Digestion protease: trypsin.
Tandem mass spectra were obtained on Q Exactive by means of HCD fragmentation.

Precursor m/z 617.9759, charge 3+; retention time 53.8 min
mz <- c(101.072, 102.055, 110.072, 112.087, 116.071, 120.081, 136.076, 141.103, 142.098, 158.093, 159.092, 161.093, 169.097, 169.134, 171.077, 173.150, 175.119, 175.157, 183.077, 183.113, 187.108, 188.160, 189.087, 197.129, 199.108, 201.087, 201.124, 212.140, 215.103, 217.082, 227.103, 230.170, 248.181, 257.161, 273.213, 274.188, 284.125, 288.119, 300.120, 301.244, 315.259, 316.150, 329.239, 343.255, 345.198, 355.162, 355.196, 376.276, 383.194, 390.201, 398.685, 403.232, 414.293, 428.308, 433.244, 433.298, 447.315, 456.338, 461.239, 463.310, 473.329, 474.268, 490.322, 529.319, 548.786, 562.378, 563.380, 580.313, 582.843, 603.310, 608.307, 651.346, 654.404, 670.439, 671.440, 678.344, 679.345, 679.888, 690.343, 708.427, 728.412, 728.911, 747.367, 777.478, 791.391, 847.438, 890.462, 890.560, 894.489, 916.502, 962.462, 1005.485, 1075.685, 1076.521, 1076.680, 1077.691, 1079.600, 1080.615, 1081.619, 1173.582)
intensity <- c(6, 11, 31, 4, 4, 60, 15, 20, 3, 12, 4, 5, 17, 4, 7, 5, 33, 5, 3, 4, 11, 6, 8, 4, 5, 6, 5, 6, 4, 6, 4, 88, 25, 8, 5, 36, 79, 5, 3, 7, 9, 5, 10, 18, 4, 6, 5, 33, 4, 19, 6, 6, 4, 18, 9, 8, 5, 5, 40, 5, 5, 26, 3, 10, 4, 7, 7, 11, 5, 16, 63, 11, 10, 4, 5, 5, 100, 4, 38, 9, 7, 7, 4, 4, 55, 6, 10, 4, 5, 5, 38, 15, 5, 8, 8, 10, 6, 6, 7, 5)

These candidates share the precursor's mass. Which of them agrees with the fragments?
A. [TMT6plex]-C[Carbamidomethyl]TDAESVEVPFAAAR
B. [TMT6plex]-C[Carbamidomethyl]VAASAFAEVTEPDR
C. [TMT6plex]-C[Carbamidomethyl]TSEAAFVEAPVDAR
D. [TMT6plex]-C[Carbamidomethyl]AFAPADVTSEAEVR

The answer is [TMT6plex]-C[Carbamidomethyl]AFAPADVTSEAEVR, option D.

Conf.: near certain, 99%
Interpreted peaks: 175.119 = y1 | 274.188 = y2 | 403.232 = y3 | 474.268 = y4 | 603.310 = y5 | 690.343 = y6 | 791.391 = y7 | 890.462 = y8 | 1005.485 = y9 | 1076.521 = y10 | 1173.582 = y11 | 390.201 = b1 | 461.239 = b2 | 608.307 = b3 | 679.345 = b4 | 847.438 = b6 | 962.462 = b7 | 158.093 = y1-NH3 | 257.161 = y2-NH3 | 433.244 = a2 | 580.313 = a3 | 651.346 = a4 | 141.103 = AP-CO internal | 161.093 = TS-CO internal | 169.097 = AP internal | 171.077 = TS-H2O internal | 183.077 = EA-H2O internal | 183.113 = VT-H2O internal | 187.108 = DV-CO internal | 189.087 = TS internal | 201.087 = EA internal | 201.124 = VT internal | 215.103 = DV internal | 217.082 = SE internal | 284.125 = PAD internal | 288.119 = SEA internal | 316.150 = DVT internal | 355.162 = APAD internal | 383.194 = PADV internal | 102.055 = E immonium | 112.087 = R-NH3 immonium | 120.081 = F immonium | 230.170 = tag ion